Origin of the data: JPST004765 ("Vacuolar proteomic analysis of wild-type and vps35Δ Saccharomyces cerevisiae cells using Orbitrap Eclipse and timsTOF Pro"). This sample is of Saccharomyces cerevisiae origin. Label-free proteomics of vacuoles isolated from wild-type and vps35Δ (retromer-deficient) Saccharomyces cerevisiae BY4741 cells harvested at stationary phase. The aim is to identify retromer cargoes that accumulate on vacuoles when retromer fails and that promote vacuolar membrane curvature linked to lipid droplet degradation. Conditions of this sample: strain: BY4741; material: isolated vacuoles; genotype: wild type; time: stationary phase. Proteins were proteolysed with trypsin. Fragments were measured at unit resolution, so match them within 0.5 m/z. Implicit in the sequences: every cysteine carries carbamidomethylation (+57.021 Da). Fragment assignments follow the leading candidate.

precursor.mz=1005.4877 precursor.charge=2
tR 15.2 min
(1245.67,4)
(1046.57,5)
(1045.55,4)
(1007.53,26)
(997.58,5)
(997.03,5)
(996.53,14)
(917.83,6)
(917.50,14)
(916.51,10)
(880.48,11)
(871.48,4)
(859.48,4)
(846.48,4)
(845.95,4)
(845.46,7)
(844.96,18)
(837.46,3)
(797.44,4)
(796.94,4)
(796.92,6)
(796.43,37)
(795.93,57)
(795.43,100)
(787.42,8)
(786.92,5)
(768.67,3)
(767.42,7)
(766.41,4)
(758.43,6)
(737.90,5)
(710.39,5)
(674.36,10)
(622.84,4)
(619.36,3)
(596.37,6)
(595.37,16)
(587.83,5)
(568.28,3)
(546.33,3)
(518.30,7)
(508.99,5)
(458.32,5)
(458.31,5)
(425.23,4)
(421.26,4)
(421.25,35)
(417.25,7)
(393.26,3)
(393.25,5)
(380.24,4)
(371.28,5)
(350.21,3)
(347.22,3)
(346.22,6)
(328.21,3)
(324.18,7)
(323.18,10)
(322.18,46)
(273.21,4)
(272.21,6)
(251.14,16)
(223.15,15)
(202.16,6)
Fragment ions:
| m/z | ion |
|---|---|
| 272.21 | y2 |
| 371.28 | y3 |
| 458.32 | y4 |
| 595.37 | y5 |
| 758.43 | y6 |
| 859.48 | y7 |
| 916.51 | y8 |
| 1045.55 | y9 |
| 622.84 | y11(2+) |
| 795.43 | y14(2+) |
| 844.96 | y15(2+) |
| 880.48 | y16(2+) |
| 251.14 | b2 |
| 322.18 | b3 |
| 421.25 | b4 |
| 518.30 | b5 |
| 619.36 | b6 |
| 766.41 | b7 |
| 837.46 | b8 |
| 223.15 | a2 |
| 393.25 | a4 |
| 996.53 | p-H2O(2+) |
| 596.37 | y5 13C |
Best candidate: SYAVPTFAQEGTYHSVPR (very high, 99%)
Modifications: none; Formula: C91H132N24O28; Calculated monoisotopic mass: 2008.9643 Da; Error: -1.7 ppm; From protein: Phosphatidylinositol 4,5-bisphosphate 5-phosphatase INP54 (INP54, Q08227); Location: 287-304; Species: Saccharomyces cerevisiae